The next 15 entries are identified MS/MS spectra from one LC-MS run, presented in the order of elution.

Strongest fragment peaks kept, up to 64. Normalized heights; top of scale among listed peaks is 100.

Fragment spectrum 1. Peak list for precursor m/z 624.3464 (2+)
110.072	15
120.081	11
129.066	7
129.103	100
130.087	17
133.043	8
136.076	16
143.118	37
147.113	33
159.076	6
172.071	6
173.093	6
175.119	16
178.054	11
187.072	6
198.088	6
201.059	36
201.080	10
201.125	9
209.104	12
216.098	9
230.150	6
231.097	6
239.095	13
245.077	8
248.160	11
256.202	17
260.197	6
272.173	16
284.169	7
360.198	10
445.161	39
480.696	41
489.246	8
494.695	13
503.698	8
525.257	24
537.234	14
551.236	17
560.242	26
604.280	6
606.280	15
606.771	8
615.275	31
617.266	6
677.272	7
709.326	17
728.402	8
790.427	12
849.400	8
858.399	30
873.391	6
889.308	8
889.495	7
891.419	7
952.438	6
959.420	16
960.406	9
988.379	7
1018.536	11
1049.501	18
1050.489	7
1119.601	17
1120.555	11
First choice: KTEVTAQLETK, probability 90%
Theoretical neutral mass: 1246.6769 Da | Share of listed intensity explained: 23% | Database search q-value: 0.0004 | Organism: Tenebrio molitor | Residues the ladder does not order: T5-E9
Peak assignments:
129.10  y1-H2O
147.11  y1
1119.60  y10
130.09  y1-NH3
790.43  y7
248.16  y2
1018.54  y9
889.50  y8
230.15  b2

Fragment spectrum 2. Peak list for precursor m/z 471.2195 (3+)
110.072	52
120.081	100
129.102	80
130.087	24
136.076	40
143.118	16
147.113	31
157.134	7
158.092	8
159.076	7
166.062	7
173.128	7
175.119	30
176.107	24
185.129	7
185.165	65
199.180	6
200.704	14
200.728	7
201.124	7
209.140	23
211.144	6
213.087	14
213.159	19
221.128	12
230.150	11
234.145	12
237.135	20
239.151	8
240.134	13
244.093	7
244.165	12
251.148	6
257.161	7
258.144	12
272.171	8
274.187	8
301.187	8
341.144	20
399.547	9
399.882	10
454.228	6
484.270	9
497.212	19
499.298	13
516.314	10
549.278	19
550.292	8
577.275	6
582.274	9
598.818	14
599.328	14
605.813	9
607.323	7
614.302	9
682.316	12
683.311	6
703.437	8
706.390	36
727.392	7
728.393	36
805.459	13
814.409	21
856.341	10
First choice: FTGIHNC[Carbamidomethyl]YANSK, probability 90%
Theoretical neutral mass: 1410.6350 Da | Share of listed intensity explained: 35% | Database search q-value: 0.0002 | Organism: Tenebrio molitor | Residues the ladder does not order: F1-T2, G3-Y8, A9-N10
Peak assignments:
120.08  Imm-F
129.10  y1-H2O
110.07  Imm-H
136.08  Imm-Y
147.11  y1
130.09  y1-NH3
497.21  b8++
221.13  a2
234.15  y2
582.27  y10++

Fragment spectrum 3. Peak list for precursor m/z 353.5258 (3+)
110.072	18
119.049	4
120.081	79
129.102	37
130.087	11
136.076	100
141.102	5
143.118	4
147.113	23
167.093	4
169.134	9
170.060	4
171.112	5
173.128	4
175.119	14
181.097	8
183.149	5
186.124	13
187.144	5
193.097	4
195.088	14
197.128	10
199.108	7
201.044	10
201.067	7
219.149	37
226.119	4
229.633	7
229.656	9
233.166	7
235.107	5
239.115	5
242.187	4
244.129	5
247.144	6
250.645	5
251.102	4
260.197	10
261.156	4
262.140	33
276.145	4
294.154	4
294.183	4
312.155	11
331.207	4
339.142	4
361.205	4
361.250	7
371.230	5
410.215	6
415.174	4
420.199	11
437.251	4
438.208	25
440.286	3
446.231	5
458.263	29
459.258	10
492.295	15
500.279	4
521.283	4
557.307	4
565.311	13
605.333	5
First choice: HGVSGYPTLK, probability 99%
Theoretical neutral mass: 1057.5556 Da | Share of listed intensity explained: 40% | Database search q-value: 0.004 | Organism: Tenebrio molitor | Residues the ladder does not order: H1-G2, S4-G5
Peak assignments:
136.08  Imm-Y
129.10  y1-H2O
438.21  b5
147.11  y1
110.07  Imm-H
195.09  b2
420.20  b5-H2O
130.09  y1-NH3
260.20  y2
229.66  y4++
361.25  y3
410.22  a5
244.13  int GVS
226.12  int GVS-H2O
242.19  y2-H2O
294.15  b3
276.15  b3-H2O
167.09  a2
440.29  y4-H2O

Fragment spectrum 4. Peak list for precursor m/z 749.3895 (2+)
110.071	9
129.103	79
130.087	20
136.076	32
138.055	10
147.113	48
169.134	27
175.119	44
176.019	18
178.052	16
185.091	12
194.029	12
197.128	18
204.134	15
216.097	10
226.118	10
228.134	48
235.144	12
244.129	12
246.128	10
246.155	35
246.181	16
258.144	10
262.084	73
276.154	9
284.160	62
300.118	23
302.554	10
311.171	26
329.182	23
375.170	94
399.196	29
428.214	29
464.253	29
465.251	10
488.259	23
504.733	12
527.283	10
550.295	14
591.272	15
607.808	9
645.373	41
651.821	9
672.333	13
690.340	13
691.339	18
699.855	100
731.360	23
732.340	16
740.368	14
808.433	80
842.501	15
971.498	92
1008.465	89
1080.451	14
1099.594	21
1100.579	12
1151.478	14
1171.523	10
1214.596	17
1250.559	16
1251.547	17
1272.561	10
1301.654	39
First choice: VPSDKYYGAQTLR, probability 99%
Theoretical neutral mass: 1496.7623 Da | Share of listed intensity explained: 41% | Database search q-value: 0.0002 | Organism: Tenebrio molitor | Residues the ladder does not order: G8-L12
Peak assignments:
699.86  y12++
971.50  y8
808.43  y7
284.16  b3
175.12  y1
645.37  y6
1301.65  y11
136.08  Imm-Y
428.21  int PSDK
169.13  a2
300.12  int PSD
1099.59  y9
691.34  y12-NH3++
197.13  b2
1214.60  y10
550.30  y9++
690.34  b6
672.33  b6-H2O
527.28  b5
607.81  y10++

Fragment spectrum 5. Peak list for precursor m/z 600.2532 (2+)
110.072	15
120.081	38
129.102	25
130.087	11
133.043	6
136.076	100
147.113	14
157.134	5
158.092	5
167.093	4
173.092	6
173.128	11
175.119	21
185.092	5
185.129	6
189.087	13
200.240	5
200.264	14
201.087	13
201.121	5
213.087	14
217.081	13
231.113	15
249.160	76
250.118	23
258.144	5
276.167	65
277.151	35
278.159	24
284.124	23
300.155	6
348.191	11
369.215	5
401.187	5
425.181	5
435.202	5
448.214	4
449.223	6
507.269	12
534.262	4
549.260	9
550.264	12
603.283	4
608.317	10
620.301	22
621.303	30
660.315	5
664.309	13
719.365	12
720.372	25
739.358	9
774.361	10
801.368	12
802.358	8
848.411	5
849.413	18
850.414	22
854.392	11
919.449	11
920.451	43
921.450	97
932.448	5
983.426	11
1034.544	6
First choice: SEEDMTAFNR, probability 90%
Theoretical neutral mass: 1198.4925 Da | Share of listed intensity explained: 13% | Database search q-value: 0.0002 | Organism: Tenebrio molitor | Residues the ladder does not order: S1-E2, A7-N9
Peak assignments:
120.08  Imm-F
175.12  y1
217.08  b2
189.09  a2
507.27  y4
854.39  y7
983.43  y8
608.32  y5
739.36  y6
158.09  y1-NH3

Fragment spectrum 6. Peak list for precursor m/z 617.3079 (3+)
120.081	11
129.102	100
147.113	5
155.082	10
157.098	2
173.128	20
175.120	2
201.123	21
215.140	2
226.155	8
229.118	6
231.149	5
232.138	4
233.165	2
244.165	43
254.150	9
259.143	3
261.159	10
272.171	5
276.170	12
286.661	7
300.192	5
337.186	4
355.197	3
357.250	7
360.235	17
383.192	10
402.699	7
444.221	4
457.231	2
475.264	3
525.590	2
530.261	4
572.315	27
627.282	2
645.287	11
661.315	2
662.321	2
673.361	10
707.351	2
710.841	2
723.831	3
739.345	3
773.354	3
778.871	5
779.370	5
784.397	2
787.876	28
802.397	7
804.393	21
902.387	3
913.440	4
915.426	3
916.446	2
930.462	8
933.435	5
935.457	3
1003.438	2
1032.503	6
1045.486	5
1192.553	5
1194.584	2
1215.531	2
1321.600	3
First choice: FKPGVEFDQETPDGRK, probability 99%
Theoretical neutral mass: 1848.9006 Da | Share of listed intensity explained: 57% | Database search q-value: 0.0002 | Organism: Tenebrio molitor | Residues the ladder does not order: F1-K2, G14-R15
Peak assignments:
129.10  y1-H2O
787.88  y14++
572.32  y5
360.24  y3
276.17  b2
645.29  int PGVEFD
120.08  Imm-F
383.19  int PGVE
673.36  y6
254.15  int PGV
930.46  y8
286.66  y5++
802.40  y7
1045.49  y9
1192.55  y10
779.37  y14-NH3++
147.11  y1
778.87  y14-H2O++
337.19  y6++
530.26  int PGVEF
913.44  y8-NH3
259.14  b2-NH3
1321.60  y11
475.26  y4
739.35  y13++
784.40  y7-H2O
710.84  y12++

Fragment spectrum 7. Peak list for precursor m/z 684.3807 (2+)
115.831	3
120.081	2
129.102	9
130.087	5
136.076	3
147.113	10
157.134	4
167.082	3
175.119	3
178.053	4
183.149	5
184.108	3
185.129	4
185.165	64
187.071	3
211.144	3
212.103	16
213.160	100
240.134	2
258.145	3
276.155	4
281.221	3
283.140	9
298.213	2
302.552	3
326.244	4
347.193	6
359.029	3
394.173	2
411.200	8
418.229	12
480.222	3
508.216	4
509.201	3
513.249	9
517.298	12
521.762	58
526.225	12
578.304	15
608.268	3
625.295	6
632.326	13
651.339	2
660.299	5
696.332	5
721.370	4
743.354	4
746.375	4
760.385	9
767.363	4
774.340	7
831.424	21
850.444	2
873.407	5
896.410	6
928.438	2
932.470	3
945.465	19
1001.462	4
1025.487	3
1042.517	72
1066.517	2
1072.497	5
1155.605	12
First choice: IVLPNAQDVAAEK, probability 99%
Theoretical neutral mass: 1366.7456 Da | Share of listed intensity explained: 82% | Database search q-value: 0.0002 | Organism: Tenebrio molitor | Residues the ladder does not order: I1-V2
Peak assignments:
213.16  b2
1042.52  y10
185.17  a2
521.76  y10++
831.42  y8
945.47  y9
212.10  int PN
578.30  y11++
632.33  y6
517.30  y5
526.23  int PNAQD
1155.61  y11
418.23  y4
147.11  y1
513.25  y10-NH3++
760.39  y7
129.10  y1-H2O
283.14  int PNA
411.20  int PNAQ
625.30  int PNAQDV
347.19  y3
130.09  y1-NH3
183.15  int LP-CO
326.24  b3
276.16  y2
743.35  y7-NH3
1025.49  y10-NH3
258.15  y2-H2O
211.14  int LP
184.11  int PN-CO
928.44  y9-NH3

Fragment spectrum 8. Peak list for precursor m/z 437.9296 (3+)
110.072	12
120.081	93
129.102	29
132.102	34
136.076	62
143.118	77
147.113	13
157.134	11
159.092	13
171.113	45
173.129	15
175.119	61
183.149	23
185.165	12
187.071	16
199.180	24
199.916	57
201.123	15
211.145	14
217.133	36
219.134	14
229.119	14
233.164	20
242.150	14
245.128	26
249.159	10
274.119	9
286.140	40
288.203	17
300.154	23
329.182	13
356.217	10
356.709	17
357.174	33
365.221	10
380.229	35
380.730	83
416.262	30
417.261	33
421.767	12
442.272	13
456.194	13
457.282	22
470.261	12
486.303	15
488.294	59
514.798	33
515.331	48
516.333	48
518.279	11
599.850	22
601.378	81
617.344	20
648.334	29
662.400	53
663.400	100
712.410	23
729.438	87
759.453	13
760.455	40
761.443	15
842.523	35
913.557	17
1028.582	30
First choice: LGIDALQLANKR, probability 99%
Theoretical neutral mass: 1310.7670 Da | Share of listed intensity explained: 38% | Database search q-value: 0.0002 | Organism: Tenebrio molitor | Residues the ladder does not order: N10-K11
Peak assignments:
729.44  y6
601.38  y5
143.12  a2
175.12  y1
488.29  y4
171.11  b2
286.14  int GID
842.52  y7
514.80  y9++
417.26  y3
1028.58  y9
712.41  y6-NH3
300.15  int IDA
599.85  y11++
457.28  y8++
356.71  y6-NH3++
913.56  y8
421.77  y7++
470.26  b5
365.22  y6++

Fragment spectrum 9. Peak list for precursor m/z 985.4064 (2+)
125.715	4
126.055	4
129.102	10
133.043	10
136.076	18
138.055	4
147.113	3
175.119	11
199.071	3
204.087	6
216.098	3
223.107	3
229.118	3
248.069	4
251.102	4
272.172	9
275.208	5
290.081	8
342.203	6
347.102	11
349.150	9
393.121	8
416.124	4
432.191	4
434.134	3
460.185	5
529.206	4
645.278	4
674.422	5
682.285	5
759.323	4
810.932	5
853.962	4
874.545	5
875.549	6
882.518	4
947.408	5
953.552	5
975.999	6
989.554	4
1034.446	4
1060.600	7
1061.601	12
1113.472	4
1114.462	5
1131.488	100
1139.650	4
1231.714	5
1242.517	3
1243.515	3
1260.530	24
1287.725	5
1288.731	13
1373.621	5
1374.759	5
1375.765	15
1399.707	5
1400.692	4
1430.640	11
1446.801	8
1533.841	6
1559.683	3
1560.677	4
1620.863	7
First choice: YSC[Carbamidomethyl]EGLEPSSTNC[Carbamidomethyl]YFR, probability 99%
Theoretical neutral mass: 1968.7982 Da | Share of listed intensity explained: 55% | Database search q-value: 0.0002 | Organism: Tenebrio molitor | Residues the ladder does not order: Y1-S2, S10-T11, C13-F15
Peak assignments:
1131.49  y9
1260.53  y10
136.08  Imm-Y
1430.64  y12
175.12  y1
347.10  int C[Carbamidomethyl]EG
133.04  Imm-C(cam)
393.12  b3-H2O
290.08  int C[Carbamidomethyl]E
460.19  int C[Carbamidomethyl]EGL
947.41  y7
1114.46  y9-NH3
1373.62  y11
251.10  b2
1034.45  y8
1113.47  y9-H2O
248.07  int SC[Carbamidomethyl]
759.32  y5
1560.68  y13 isotope
645.28  y4
216.10  int TN
1243.52  y10-NH3
223.11  a2
434.13  int SC[Carbamidomethyl]EG
1242.52  y10-H2O
1559.68  y13
Likely interfering peptide: YGQSSASGGIADSITNALKK [z=2] - y1 147.11, y2 275.21, b3 349.15, y6 674.42, y10 1060.60, y13 1287.73, y14 1374.76

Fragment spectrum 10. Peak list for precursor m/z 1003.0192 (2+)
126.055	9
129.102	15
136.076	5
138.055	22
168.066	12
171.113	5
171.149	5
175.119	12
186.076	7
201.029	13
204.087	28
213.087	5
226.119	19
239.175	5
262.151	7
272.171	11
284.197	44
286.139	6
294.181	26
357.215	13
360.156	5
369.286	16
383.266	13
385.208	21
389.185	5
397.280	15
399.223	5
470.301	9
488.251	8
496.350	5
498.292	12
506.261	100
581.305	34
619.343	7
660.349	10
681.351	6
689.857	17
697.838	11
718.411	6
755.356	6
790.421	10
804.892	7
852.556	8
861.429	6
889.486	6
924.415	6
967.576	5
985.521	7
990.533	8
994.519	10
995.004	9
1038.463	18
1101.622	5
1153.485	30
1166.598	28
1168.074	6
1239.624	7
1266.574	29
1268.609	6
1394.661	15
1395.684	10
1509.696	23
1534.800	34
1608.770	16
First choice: LGLIVDKIDNNNDGYVSR, probability 99%
Theoretical neutral mass: 2004.0276 Da | Share of listed intensity explained: 41% | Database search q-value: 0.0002 | Organism: Tenebrio molitor | Residues the ladder does not order: L1-G2, N11-D13, G14-V16
Peak assignments:
284.20  b3
581.31  y5
1153.49  y10
1266.57  y11
1509.70  y13
1038.46  y9
1608.77  y14
369.29  a4
1394.66  y12
397.28  b4
383.27  int GLIV
357.22  int DKI
175.12  y1
697.84  y12++
994.52  p-NH3++
852.56  b8
262.15  y2
804.89  y14++
861.43  y15++
924.42  y8
755.36  y13++
171.11  b2
136.08  Imm-Y
967.58  b9
496.35  b5

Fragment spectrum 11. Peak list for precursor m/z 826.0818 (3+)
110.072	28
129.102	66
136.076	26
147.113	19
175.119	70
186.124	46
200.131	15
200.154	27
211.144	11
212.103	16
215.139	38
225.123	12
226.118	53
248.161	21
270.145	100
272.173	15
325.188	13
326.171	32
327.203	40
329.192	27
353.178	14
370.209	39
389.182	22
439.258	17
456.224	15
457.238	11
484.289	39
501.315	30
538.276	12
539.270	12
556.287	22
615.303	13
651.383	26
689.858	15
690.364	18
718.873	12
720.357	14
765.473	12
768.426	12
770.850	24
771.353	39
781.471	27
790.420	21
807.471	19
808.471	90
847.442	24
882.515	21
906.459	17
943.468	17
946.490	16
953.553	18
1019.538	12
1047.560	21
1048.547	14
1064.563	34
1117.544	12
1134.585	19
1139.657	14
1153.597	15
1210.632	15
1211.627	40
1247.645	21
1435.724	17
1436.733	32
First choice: ELGYKPEFHQLDINEQSSITK, probability 90%
Theoretical neutral mass: 2475.2282 Da | Share of listed intensity explained: 21% | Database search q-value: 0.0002 | Organism: Tenebrio molitor | Residues the ladder does not order: E1-L2, G3-K5, P6-Q10, N14-I19
Peak assignments:
129.10  y1-H2O
215.14  a2
110.07  Imm-H
136.08  Imm-Y
248.16  y2
1247.65  y11
147.11  y1
1134.59  y10
906.46  y8
943.47  y16++
720.36  b12-H2O++
615.30  b10++
1117.54  y19++
225.12  b2-H2O
1019.54  y9

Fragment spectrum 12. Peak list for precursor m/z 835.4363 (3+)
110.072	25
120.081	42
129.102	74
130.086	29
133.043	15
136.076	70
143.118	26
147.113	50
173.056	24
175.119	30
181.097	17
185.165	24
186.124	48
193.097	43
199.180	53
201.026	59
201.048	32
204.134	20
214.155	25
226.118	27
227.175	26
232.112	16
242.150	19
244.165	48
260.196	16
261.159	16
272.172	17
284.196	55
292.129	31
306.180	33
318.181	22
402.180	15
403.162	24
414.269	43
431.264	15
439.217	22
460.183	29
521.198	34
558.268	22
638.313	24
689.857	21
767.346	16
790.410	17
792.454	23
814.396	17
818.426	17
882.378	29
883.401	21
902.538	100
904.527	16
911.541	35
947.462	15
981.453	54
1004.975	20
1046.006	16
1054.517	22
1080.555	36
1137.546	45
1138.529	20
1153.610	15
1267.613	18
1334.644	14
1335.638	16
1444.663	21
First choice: LGLIVDKIDNNNDGYVSREELK, probability 90%
Theoretical neutral mass: 2503.2918 Da | Share of listed intensity explained: 24% | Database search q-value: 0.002 | Organism: Tenebrio molitor | Residues the ladder does not order: L1-L3, K7-D13, G14-E20
Peak assignments:
129.10  y1-H2O
136.08  Imm-Y
284.20  b3
147.11  y1
1080.56  y9
130.09  y1-NH3
143.12  a2
1054.52  y18++
1004.98  y17++
814.40  b15-NH3++
260.20  y2
1046.01  y18-NH3++
947.46  y16++

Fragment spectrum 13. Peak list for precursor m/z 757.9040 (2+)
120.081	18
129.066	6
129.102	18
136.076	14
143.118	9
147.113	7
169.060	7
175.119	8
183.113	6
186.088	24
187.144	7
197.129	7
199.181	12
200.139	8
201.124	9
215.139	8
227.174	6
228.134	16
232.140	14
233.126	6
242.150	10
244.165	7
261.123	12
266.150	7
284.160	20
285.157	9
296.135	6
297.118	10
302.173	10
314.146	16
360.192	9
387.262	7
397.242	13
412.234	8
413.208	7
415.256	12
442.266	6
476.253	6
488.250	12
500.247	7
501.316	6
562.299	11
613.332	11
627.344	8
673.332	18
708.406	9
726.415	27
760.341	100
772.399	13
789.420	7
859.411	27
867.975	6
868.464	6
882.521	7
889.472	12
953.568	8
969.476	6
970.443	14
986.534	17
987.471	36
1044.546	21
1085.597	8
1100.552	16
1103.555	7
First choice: LTSLIQVPVGC[Carbamidomethyl]DGR, probability 99%
Theoretical neutral mass: 1513.7923 Da | Share of listed intensity explained: 38% | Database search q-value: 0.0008 | Residues the ladder does not order: L1-T2, P8-D12
Peak assignments:
760.34  y7
987.47  y9
859.41  y8
284.16  b3-H2O
1100.55  y10
232.14  y2
970.44  y9-NH3
397.24  b4-H2O
415.26  b4
302.17  b3
175.12  y1
215.14  b2
197.13  b2-H2O
187.14  a2
387.26  a4
442.27  int SLIQ

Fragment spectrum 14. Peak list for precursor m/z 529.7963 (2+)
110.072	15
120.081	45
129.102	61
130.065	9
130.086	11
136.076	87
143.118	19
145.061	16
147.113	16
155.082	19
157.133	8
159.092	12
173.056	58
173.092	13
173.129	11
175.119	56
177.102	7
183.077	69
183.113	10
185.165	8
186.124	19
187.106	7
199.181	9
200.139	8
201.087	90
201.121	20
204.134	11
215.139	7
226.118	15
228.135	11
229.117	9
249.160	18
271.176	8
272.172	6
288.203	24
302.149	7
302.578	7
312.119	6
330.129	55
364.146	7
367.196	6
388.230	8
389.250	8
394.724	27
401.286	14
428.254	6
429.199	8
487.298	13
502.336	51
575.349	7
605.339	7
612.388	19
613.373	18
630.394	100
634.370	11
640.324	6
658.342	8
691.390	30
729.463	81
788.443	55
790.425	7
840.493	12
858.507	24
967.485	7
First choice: [Acetyl]-SAEVQTILR, probability 99%
Theoretical neutral mass: 1057.5768 Da | Share of listed intensity explained: 48% | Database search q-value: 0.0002 | Organism: Tenebrio molitor | Residues the ladder does not order: S1-A2
Peak assignments:
630.39  y5
201.09  b2
729.46  y6
183.08  b2-H2O
175.12  y1
330.13  b3
502.34  y4
858.51  y7
288.20  y2
612.39  y5-H2O
613.37  y5-NH3
401.29  y3
173.09  a2
840.49  y7-H2O
228.14  int VQ
229.12  int EV
200.14  int VQ-CO
271.18  y2-NH3
429.20  b4
215.14  int TI
312.12  b3-H2O

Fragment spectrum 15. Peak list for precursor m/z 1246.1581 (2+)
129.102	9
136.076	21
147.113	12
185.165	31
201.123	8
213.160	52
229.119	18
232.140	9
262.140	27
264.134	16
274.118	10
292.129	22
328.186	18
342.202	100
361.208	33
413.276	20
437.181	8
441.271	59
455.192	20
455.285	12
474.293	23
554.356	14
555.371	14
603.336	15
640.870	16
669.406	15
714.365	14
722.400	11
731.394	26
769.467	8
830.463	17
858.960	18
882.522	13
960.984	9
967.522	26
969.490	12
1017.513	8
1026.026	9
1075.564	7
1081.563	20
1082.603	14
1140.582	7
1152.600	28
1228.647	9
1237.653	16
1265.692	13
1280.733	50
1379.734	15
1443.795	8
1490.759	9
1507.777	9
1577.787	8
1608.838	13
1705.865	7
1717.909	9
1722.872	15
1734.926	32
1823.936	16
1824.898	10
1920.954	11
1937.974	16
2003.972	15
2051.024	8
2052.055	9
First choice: IVEVLNTNTQNLANHVQEIVDK, probability 99%
Theoretical neutral mass: 2490.3078 Da | Share of listed intensity explained: 66% | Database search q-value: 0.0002 | Residues the ladder does not order: I1-V2
Peak assignments:
342.20  b3
441.27  b4
213.16  b2
361.21  y3
185.17  a2
1152.60  y10
262.14  y2
731.39  y6
967.52  y8
474.29  y4
1081.56  y9
413.28  a4
328.19  int VEV
229.12  int VE
830.46  y7
1237.65  p-NH3++
1937.97  y17
1823.94  y16
1722.87  y15
1379.73  y12
603.34  y5
554.36  b5
714.37  y6-NH3
1265.69  y11
1608.84  y14
969.49  y17++
147.11  y1
1920.95  y17-NH3
1026.03  y18++
129.10  y1-H2O
1507.78  y13
960.98  y17-NH3++
1490.76  y13-NH3
201.12  int VE-CO
1017.51  y18-NH3++
1705.87  y15-NH3
1075.56  y19++

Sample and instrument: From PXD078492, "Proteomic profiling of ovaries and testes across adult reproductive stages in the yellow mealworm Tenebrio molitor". Material from Tenebrio molitor was analysed. The proteins underwent trypsin digestion. The instrument was Q Exactive HF, and the fragmentation method was HCD.